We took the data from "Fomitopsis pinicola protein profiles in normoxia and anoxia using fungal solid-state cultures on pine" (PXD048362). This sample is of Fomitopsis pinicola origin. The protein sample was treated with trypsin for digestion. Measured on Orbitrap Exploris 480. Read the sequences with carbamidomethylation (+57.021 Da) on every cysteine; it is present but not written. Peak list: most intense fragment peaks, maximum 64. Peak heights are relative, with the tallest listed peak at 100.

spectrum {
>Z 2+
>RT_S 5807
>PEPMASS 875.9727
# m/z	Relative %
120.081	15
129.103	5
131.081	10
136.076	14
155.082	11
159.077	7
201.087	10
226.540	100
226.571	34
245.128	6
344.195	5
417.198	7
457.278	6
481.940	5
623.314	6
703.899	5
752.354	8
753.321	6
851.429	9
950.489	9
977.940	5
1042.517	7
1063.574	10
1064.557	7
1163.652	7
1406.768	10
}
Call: VGTSPFVLVVESFNQK (fairly confident, 90%)
Modifications: none | Molecular formula: C81H127N19O24 | Share of listed intensity explained: 27% | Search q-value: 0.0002
Fragment matches:
120.081 Imm-F
1063.574 y9
1406.768 y12
851.429 y7
950.489 y8
752.354 y6
623.314 y5
457.278 PFVL internal
129.103 a2
703.899 y12++
344.195 PFV internal